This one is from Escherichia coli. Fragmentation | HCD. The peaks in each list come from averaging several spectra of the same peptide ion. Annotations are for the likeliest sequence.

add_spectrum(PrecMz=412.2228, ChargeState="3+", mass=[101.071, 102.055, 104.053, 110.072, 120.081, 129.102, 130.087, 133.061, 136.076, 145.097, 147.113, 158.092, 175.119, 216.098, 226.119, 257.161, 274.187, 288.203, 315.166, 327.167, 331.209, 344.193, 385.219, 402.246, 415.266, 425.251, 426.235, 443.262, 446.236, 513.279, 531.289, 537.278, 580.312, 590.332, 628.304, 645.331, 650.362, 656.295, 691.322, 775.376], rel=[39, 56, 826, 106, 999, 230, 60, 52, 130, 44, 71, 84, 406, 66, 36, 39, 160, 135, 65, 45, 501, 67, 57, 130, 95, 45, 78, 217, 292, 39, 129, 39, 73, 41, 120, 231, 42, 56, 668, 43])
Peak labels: 175.119 = y1 +R, 274.187 = y2 +V, 402.246 = y3 +Q, 531.289 = y4 +E, 645.331 = y5 +N, 446.236 = y7++ +VF, 344.193 = b3 +KTN, 443.262 = b4 +V, 590.332 = b5 +F, 158.092 = y1-NH3, 257.161 = y2-NH3, 385.219 = y3-NH3, 513.279 = y4-H2O, 628.304 = y5-NH3, 775.376 = y6-NH3, 327.167 = b3-NH3, 425.251 = b4-H2O, 426.235 = b4-NH3, 415.266 = a4, 216.098 = int. TN, 315.166 = int. TNV, 101.071 = imm. Q, 102.055 = imm. E, 120.081 = imm. F
Top hit: KTNVFNEQVR
Estimated confidence: 99%
Close rivals: none
Chemical formula: C53H87N17O17
Source protein: Cell division protein FtsX (ftsX, P0AC30)
Taxon: Escherichia coli